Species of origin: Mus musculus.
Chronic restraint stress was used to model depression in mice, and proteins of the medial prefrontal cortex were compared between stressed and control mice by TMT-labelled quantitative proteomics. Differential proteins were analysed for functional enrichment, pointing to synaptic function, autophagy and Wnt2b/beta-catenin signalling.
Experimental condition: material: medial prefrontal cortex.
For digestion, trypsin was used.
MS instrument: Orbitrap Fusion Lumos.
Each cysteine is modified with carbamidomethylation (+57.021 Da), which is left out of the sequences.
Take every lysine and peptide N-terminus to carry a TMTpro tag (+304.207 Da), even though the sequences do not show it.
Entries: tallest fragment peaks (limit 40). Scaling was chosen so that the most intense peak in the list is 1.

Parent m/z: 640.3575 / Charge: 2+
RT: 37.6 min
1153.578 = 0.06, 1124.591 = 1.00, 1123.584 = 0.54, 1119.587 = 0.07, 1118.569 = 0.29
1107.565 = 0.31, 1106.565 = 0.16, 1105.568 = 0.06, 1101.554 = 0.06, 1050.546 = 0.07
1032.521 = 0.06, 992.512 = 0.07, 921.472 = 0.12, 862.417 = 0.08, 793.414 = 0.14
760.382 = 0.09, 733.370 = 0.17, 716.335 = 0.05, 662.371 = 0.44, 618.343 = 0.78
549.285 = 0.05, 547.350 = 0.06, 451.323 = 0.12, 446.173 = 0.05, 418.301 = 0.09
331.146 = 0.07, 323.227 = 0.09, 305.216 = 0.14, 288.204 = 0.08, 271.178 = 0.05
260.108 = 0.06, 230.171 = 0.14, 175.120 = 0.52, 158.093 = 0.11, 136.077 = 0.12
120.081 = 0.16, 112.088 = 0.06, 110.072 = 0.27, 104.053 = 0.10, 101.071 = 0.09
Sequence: LEDMQALR
Reliability: 0.99
Calculated mass: 1278.6927 Da
Precursor error: +6.1 ppm
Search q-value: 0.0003
Protein: Misshapen-like kinase 1 (Mink1, Q9JM52)
Protein positions: 430-437
Organism: Mus musculus
Residues the ladder does not order: none
Peak labels: y1 +R = 175.12 | y2 +L = 288.20 | y5 +MQA = 618.34 | y6 +D = 733.37 | y7 +E = 862.42 | b1 +L = 418.30 | b2 +E = 547.35 | b3 +D = 662.37 | b4 +M = 793.41 | b5 +Q = 921.47 | b6 +A = 992.51 | y1-NH3 = 158.09 | y2-NH3 = 271.18 | internal MQ = 260.11 | internal MQA = 331.15 | internal DMQA = 446.17 | immonium Q = 101.07 | immonium M = 104.05 | immonium R-NH3 = 112.09 | cleaved tag = 305.22